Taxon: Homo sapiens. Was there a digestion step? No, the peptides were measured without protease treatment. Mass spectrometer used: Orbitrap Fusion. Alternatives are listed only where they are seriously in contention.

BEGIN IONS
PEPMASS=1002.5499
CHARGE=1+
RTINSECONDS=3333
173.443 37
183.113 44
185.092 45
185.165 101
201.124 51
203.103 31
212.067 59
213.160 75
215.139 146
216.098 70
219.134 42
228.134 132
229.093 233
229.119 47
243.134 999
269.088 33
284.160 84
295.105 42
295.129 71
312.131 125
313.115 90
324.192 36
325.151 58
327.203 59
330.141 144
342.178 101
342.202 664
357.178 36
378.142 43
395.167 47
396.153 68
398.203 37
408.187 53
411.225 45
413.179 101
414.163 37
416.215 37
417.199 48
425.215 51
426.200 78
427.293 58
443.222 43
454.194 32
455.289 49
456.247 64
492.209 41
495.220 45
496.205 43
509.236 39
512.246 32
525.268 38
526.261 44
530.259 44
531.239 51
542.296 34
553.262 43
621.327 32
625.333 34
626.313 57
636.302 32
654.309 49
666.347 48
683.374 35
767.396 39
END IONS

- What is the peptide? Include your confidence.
  IEVINNTTV - secure

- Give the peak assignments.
  185.092 [internal TT-H2O], 185.165 [internal VI-CO], 201.124 [y2-H2O], 203.103 [internal TT], 213.160 [internal VI], 215.139 [a2], 216.098 [internal NT], 219.134 [y2], 228.134 [internal IN], 229.093 [internal NN], 229.119 [internal EV], 243.134 [b2], 312.131 [internal NNT-H2O], 327.203 [internal VIN], 330.141 [internal NNT], 342.178 [internal INN], 342.202 [b3], 416.215 [y4-H2O], 417.199 [y4-NH3], 427.293 [a4], 443.222 [internal INNT], 455.289 [b4], 456.247 [internal EVIN], 530.259 [y5-H2O], 531.239 [y5-NH3], 666.347 [b6-NH3], 683.374 [b6], 767.396 [b7-NH3]

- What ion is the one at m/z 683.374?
  m/z 683.374: b6, the first 6 residues (IEVINN), charge 1+.